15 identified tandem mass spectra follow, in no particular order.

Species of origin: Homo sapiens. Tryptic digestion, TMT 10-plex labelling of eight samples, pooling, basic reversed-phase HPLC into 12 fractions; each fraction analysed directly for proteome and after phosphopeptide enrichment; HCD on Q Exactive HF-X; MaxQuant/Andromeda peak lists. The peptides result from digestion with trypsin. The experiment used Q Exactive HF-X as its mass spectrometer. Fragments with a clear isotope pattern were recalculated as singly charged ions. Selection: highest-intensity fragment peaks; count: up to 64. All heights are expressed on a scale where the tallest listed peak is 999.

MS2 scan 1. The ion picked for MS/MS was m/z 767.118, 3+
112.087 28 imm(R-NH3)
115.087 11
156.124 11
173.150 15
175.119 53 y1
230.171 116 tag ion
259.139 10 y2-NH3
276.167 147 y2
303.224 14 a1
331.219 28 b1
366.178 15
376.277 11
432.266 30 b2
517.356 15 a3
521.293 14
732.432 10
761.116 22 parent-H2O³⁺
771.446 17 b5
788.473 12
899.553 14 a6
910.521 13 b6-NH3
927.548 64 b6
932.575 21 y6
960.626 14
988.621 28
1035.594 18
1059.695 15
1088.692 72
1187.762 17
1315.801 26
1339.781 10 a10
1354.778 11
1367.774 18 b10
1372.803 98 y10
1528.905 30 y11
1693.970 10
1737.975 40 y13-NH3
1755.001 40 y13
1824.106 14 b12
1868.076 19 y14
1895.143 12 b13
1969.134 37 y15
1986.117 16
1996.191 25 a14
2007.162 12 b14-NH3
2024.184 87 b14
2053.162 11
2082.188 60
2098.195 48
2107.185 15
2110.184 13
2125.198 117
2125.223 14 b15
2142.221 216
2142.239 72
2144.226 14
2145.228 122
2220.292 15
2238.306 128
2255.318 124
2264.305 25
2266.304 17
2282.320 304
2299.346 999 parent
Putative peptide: (tmt)-TTLPERPLTEVK(tmt)AETR
Confidence: 0.99

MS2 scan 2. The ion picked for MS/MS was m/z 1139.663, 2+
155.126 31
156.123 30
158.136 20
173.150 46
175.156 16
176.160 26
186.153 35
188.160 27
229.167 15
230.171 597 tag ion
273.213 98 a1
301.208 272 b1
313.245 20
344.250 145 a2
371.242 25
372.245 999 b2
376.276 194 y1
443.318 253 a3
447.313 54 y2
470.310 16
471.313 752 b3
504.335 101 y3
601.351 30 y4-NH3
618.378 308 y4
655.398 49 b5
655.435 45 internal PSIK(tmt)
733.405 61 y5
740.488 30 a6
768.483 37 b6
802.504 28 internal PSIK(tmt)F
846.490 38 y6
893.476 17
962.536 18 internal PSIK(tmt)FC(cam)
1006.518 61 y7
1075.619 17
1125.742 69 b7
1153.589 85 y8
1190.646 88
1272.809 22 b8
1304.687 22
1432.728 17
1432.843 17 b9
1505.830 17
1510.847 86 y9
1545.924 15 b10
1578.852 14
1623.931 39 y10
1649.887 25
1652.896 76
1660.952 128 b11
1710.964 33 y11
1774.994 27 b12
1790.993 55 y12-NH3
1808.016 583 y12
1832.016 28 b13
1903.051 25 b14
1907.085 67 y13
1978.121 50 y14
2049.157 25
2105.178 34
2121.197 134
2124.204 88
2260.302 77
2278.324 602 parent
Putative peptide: (tmt)-AAVPSIK(tmt)FC(cam)LDNGAK(tmt)
Confidence: 0.99

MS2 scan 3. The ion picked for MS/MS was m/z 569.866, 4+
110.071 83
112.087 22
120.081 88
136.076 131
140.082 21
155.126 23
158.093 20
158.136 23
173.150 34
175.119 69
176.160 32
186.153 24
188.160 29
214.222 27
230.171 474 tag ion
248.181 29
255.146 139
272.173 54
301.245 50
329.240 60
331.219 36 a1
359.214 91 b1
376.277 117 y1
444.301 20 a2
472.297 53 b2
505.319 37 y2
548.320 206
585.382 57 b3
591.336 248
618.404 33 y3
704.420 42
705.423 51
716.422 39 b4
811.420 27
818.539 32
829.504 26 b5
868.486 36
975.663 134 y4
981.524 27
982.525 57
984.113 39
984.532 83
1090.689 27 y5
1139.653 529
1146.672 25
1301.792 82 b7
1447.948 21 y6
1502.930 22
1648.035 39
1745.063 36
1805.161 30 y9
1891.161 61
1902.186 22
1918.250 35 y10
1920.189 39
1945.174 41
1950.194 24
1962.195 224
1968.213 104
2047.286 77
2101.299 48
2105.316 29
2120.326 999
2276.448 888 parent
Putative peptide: (tmt)-EILMLK(tmt)DK(tmt)LEK(tmt)
Confidence: 0.90

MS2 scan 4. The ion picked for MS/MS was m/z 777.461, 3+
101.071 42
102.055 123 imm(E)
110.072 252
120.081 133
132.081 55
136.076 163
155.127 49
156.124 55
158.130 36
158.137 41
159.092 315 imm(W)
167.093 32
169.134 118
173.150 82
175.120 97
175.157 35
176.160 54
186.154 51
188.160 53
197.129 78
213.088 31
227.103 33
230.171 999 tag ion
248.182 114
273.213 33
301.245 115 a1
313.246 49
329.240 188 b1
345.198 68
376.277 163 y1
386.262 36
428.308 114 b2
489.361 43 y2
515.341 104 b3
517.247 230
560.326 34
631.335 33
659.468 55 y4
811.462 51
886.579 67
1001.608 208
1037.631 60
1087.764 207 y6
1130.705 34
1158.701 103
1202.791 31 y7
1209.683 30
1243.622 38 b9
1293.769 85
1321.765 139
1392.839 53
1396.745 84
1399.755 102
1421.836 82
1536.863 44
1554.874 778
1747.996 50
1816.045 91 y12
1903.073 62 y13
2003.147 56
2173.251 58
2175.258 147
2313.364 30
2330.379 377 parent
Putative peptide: (tmt)-VVSPWNSEDAK(tmt)GLIK(tmt)
Confidence: 0.99

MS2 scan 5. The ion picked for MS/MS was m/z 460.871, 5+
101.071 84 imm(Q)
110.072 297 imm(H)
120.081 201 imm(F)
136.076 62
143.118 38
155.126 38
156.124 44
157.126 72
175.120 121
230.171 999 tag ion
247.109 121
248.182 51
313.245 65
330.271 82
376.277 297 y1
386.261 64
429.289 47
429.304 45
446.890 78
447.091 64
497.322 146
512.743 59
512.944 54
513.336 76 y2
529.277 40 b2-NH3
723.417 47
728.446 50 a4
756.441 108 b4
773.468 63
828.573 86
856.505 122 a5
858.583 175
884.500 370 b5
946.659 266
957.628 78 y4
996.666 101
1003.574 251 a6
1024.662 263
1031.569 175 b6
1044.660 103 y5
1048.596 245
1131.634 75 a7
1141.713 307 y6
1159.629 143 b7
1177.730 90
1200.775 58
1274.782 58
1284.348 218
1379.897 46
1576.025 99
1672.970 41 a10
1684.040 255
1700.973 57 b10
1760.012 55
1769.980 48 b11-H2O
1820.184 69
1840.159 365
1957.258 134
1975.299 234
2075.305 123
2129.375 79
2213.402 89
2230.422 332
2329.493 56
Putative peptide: (tmt)-C(cam)RPLQFQPSK(tmt)SHK(tmt)
Confidence: 0.99

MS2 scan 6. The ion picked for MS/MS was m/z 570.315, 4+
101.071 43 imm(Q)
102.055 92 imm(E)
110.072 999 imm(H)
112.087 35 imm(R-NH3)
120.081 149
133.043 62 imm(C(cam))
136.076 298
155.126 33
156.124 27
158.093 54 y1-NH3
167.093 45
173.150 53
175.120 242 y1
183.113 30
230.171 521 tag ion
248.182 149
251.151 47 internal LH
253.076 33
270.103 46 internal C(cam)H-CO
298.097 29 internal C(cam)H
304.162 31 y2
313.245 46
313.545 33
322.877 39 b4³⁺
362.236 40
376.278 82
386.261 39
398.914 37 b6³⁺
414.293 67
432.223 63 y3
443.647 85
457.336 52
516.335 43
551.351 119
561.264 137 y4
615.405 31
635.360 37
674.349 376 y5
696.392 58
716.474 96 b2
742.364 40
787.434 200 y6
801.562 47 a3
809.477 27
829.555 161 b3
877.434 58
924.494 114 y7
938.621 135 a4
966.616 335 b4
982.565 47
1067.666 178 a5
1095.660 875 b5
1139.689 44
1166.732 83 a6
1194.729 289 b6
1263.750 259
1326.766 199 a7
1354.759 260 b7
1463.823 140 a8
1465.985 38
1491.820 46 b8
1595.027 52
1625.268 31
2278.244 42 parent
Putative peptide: (tmt)-K(tmt)ELHEVC(cam)HLLEQER
Confidence: 0.99

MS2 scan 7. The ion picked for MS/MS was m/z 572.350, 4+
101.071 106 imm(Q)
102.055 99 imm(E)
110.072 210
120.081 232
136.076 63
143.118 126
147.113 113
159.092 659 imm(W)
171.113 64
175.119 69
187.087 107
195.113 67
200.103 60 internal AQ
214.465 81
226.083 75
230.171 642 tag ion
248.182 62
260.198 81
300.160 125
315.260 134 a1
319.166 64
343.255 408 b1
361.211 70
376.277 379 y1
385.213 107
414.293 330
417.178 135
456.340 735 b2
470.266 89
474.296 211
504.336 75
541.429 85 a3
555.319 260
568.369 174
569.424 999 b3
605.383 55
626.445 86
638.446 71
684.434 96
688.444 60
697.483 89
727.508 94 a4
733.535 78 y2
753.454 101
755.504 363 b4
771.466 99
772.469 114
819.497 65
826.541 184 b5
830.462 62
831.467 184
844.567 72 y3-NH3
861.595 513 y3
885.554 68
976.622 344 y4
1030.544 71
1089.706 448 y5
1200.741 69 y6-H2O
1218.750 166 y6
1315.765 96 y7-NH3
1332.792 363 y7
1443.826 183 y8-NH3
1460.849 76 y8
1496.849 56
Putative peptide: (tmt)-LLLWAQNELDQK(tmt)K(tmt)
Confidence: 0.99

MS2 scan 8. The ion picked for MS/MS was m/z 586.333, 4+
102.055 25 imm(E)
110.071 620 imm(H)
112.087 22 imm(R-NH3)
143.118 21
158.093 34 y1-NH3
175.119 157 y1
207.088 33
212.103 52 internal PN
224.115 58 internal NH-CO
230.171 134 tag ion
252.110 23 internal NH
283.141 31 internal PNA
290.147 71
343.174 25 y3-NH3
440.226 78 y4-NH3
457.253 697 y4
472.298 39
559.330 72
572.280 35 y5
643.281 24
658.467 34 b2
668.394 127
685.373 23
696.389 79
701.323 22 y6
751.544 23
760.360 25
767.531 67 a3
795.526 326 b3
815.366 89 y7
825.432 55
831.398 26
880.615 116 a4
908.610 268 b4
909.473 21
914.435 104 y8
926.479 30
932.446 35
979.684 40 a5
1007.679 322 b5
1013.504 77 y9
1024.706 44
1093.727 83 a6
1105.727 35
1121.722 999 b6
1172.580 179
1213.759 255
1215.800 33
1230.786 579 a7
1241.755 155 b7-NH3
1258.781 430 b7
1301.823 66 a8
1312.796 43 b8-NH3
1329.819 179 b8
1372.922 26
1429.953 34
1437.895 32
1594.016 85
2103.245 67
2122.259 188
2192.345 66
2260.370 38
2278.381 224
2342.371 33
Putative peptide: (tmt)-AK(tmt)HIVNHAVVNEDPNAR
Confidence: 0.99

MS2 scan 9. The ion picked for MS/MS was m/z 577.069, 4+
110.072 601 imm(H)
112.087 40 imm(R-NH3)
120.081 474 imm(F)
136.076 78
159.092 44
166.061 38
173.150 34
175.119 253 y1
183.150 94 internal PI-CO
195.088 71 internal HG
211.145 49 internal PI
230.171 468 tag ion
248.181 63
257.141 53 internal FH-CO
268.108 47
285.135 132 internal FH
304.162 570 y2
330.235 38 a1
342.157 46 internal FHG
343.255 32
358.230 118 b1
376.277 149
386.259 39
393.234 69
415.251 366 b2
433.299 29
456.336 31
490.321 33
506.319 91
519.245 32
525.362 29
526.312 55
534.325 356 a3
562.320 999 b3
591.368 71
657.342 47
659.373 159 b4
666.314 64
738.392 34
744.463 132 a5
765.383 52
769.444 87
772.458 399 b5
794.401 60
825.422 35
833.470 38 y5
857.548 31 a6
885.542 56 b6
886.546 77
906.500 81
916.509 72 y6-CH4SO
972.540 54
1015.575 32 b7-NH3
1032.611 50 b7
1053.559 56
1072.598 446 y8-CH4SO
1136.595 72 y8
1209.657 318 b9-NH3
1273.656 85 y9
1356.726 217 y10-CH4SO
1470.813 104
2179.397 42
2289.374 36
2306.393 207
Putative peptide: (tmt)-QGFPIIFHGVM(ox)GK(tmt)DER
Confidence: 0.99

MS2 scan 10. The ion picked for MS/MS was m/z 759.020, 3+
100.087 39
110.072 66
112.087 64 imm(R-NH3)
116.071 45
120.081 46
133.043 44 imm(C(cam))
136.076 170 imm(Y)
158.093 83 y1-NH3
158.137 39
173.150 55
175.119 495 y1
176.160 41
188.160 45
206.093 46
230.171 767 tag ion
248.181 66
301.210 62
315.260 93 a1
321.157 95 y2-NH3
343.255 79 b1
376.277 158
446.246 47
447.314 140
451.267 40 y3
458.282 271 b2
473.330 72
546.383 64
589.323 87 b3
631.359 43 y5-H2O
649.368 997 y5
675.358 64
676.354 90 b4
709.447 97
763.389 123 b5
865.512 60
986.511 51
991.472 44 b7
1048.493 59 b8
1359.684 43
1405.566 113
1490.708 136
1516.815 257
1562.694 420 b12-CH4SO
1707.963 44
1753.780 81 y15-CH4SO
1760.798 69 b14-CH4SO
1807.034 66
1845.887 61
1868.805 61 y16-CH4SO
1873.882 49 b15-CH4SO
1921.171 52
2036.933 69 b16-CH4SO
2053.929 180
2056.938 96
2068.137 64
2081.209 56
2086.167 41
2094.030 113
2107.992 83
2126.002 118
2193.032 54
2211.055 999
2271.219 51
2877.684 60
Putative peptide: (tmt)-IDMSSNNGC(cam)M(ox)RDPTLYR
Confidence: 0.99

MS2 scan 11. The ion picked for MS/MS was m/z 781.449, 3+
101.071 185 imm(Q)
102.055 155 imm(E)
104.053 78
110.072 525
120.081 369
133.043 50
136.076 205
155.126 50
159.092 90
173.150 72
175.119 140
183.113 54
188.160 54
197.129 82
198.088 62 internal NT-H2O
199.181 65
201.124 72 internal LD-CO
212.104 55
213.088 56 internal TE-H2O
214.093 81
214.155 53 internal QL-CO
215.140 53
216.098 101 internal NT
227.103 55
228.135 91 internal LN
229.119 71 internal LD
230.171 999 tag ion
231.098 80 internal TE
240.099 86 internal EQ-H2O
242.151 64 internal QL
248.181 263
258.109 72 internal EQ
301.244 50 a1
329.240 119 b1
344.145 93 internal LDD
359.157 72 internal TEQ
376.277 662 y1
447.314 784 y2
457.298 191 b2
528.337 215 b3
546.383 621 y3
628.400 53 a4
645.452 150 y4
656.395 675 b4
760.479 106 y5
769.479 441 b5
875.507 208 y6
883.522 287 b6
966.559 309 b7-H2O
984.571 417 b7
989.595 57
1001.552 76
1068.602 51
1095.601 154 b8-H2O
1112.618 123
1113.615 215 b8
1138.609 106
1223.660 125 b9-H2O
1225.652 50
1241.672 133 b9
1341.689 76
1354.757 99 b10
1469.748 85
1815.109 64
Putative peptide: (tmt)-VQAQLNTEQLLDDVVAK(tmt)
Confidence: 0.99

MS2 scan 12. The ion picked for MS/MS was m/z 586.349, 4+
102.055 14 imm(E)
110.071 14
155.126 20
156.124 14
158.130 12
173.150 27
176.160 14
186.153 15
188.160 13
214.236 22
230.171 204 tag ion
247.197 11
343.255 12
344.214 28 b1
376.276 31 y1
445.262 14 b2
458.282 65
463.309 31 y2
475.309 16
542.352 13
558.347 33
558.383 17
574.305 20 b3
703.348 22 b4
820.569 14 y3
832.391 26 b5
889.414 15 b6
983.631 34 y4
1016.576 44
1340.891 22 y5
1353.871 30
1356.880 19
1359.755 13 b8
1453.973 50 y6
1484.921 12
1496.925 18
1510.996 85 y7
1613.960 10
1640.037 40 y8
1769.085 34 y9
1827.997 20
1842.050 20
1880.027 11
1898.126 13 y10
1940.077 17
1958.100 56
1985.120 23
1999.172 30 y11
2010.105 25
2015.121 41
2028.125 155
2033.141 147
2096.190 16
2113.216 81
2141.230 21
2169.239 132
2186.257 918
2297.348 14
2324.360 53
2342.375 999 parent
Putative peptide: (tmt)-NTEEEGLK(tmt)YK(tmt)SK(tmt)
Confidence: 0.90

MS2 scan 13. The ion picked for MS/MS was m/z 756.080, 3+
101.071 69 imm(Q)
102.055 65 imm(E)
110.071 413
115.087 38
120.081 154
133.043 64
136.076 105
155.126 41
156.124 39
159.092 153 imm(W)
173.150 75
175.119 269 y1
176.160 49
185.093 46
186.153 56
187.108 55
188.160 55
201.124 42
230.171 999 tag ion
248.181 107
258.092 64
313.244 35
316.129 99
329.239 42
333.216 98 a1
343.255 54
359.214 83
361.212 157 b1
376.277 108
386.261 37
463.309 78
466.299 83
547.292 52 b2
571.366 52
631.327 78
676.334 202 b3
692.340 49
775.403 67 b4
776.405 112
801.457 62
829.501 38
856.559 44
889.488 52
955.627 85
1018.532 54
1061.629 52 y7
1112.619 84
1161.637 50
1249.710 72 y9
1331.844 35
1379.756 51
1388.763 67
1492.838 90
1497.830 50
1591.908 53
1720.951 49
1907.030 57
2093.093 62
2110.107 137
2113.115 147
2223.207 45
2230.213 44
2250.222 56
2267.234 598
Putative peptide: (tmt)-MWEVLESTTQTK(tmt)AQR
Confidence: 0.99

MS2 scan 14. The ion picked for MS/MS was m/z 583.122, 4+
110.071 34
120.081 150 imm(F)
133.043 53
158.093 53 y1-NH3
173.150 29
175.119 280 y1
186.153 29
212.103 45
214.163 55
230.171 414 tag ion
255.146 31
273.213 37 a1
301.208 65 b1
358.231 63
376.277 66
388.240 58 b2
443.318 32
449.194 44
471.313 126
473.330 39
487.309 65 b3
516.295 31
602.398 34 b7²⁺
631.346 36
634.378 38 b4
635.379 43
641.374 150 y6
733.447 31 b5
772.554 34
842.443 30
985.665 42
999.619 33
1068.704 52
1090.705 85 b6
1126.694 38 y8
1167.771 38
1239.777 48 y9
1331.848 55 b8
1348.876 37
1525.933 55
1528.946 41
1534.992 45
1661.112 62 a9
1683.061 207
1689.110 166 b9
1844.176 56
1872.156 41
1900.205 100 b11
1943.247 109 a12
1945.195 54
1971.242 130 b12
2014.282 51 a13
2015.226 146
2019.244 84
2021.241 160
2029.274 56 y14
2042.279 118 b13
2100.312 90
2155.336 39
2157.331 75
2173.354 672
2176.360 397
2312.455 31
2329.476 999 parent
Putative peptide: (tmt)-ASVFVK(tmt)LQK(tmt)PNAAIR
Confidence: 0.99

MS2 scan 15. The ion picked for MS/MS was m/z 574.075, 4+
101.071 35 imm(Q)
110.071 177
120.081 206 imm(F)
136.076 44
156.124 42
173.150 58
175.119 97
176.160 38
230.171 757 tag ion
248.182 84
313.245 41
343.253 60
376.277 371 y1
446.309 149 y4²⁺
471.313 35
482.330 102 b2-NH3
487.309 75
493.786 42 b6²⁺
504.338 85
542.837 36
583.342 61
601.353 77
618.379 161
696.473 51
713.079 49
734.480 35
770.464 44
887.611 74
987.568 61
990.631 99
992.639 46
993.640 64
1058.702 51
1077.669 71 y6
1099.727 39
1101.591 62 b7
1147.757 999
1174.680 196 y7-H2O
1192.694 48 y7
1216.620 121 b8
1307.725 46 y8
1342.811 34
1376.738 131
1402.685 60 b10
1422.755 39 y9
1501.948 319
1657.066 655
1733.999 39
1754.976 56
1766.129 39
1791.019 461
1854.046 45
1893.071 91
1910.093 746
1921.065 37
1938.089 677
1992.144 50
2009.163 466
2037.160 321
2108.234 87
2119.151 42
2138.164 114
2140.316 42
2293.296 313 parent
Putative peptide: (tmt)-RLPQFDDDADTGK(tmt)K(tmt)
Confidence: 0.90